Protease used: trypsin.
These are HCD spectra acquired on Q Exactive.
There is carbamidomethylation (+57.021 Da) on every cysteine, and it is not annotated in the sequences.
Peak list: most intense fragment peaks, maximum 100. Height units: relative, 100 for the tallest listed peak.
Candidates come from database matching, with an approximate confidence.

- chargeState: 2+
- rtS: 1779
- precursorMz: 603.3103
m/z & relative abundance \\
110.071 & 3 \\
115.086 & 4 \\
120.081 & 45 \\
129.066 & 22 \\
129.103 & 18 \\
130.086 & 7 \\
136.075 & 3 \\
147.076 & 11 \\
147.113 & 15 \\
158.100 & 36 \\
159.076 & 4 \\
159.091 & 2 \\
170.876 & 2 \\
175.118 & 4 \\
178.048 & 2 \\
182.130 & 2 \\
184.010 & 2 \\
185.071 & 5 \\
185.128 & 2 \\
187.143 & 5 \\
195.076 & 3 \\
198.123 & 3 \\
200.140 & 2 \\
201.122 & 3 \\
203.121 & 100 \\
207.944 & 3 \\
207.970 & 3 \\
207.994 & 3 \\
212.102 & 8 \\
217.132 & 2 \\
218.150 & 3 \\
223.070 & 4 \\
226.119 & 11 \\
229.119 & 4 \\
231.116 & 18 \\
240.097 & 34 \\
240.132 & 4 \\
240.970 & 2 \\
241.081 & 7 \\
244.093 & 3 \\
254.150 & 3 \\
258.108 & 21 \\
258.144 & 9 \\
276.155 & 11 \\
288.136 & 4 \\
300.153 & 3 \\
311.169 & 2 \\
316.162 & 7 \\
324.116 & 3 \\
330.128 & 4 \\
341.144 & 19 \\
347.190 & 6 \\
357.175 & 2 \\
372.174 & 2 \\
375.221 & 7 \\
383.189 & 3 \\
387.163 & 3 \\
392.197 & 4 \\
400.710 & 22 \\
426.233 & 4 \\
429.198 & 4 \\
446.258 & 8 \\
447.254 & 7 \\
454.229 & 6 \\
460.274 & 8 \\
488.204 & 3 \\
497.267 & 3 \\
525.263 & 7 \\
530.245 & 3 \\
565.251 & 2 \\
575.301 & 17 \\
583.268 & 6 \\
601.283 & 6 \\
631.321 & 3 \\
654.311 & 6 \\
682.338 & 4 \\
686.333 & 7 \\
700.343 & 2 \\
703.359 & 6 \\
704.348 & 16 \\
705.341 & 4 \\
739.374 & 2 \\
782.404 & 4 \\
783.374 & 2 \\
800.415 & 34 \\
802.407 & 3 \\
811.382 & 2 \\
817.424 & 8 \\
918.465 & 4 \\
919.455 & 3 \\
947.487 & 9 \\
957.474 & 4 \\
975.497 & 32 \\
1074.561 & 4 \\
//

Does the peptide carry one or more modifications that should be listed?
No, none to report.

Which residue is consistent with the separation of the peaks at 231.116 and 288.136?
Difference 57.020, in line with glycine (G) (residue mass 57.021).

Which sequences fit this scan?
MVGTIEEAVEK 0.99

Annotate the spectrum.
147.11 = y1 +K, 276.16 = y2 +E, 375.22 = y3 +V, 446.26 = y4 +A, 575.30 = y5 +E, 704.35 = y6 +E, 817.42 = y7 +I, 918.47 = y8 +T, 975.50 = y9 +G, 1074.56 = y10 +V, 231.12 = b2 +MV, 288.14 = b3 +G, 631.32 = b6 +TIE, 129.10 = y1-H2O, 130.09 = y1-NH3, 258.14 = y2-H2O, 686.33 = y6-H2O, 800.42 = y7-NH3, 400.71 = y7-NH3 2+, 957.47 = y9-H2O, 203.12 = a2, 159.08 = int GT, 201.12 = int VE-CO, 229.12 = int VE, 300.15 = int EAV, 330.13 = int EEA, 372.17 = int IEE, 429.20 = int EEAV

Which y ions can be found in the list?
y1, y2, y3, y4, y5, y6, y7, y8, y9 and y10.